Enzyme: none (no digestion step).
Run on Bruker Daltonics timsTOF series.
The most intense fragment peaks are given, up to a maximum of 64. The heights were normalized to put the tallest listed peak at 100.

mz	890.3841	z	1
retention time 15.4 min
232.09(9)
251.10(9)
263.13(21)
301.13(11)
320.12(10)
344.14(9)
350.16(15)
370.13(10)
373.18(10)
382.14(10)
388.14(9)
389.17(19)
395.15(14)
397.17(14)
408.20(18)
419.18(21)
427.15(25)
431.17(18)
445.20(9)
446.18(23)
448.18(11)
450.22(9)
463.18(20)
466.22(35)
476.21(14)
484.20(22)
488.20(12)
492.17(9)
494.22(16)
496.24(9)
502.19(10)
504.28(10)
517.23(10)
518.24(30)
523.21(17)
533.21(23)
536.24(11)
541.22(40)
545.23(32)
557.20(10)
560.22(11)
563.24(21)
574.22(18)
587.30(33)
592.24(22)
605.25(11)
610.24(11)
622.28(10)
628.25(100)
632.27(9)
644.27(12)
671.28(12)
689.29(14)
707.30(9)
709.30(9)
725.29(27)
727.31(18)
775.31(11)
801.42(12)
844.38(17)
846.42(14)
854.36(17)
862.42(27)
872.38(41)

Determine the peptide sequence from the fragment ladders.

Since the precursor at m/z 890.3841 has charge 1+, its neutral mass is 889.377 Da.

In the y series, reading runs from the C-terminus and begins at water plus a proton (19.018):
y? 397.17: +378.15 = a gap that this step does not resolve
y? 484.20: +87.03 = S
y? 541.22: +57.02 = G
y? 628.25: +87.03 = S
y? 727.31: +99.06 = V
Beyond the last y ion, up to the whole peptide (MH+): 163.07 = Y

Here is the b series, read from the N-terminus and starting from a proton (1.007):
b2 263.13: +262.12 = tentatively V + Y, order unknown
b3 350.16: +87.03 = S
b5 494.22: +144.06 = tentatively G + S, order unknown
b? 725.29: +231.07 = tentatively C + Q, order unknown
Difference between MH+ less water and the last b ion: 147.08 = F

Putting the steps together: YVSGS{231.07}F. This is not a full sequence.

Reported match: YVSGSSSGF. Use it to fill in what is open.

231.07: SSG, 231.086 by calculation
Its calculated mass is 889.382 Da, and the precursor gives 889.377.

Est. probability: 99%
Ions assigned:
397.17 → y4
484.20 → y5 +S
541.22 → y6 +G
628.25 → y7 +S
727.31 → y8 +V
263.13 → b2 +YV
350.16 → b3 +S
494.22 → b5 +GS
725.29 → b8 +SSG
523.21 → y6-H2O
610.24 → y7-H2O
709.30 → y8-H2O
389.17 → b4-H2O
476.21 → b5-H2O
563.24 → b6-H2O
707.30 → b8-H2O
466.22 → a5
872.38 → precursor-H2O
232.09 → int SGS